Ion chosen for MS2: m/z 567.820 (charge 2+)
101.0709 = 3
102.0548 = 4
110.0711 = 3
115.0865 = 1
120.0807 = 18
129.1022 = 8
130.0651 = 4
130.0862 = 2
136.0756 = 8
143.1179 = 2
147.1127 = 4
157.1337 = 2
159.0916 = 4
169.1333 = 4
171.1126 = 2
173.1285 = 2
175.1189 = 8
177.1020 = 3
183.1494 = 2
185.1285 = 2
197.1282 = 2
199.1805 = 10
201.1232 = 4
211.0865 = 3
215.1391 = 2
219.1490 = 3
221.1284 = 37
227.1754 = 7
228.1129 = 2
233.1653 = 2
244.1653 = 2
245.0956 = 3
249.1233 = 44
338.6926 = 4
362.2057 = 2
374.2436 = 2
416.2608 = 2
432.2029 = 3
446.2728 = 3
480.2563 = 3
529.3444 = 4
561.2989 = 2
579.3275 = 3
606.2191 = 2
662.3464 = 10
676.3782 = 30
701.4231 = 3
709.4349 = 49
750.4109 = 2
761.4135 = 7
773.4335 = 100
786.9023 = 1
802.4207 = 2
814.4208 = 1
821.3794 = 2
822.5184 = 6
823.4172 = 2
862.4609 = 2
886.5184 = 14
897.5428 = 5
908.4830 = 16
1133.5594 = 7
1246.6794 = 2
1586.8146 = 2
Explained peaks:
175.12 → y1 +R
416.26 → y3 +LQ
529.34 → y4 +L
676.38 → y5 +M[+15.9949]
338.69 → y5^2
773.43 → y6 +P
886.52 → y7 +I
249.12 → b2 +TF
362.21 → b3 +I
709.43 → y6-CH4SO
822.52 → y7-CH4SO
221.13 → a2
199.18 → internal-LL-CO
227.18 → internal-LL
245.10 → internal-PM[+15.9949]
101.07 → Q immonium
120.08 → F immonium
Best candidate: TFIPM[+15.9949]LLQR, 99%
Elemental formula: C52H87N13O13S | Calculated monoisotopic mass: 1133.6267 Da | Backbone bonds with an ion: 6 of 8 | Observed mass: 1133.625 Da

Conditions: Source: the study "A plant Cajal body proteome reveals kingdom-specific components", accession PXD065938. Origin (species): Nicotiana benthamiana. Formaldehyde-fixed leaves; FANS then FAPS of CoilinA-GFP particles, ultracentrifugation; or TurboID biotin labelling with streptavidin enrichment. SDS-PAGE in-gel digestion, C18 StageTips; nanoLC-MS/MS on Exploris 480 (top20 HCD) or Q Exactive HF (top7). Recorded for this sample: material: leaf nuclear fractions and isolated Cajal bodies; extract: fluorescence-activated sorted nuclei and particles, crosslink reversed; method: label-free, Orbitrap Exploris 480, top20 HCD; pooled peak list. Digest: trypsin. Charge deconvolution was applied to those fragments whose charge was readable.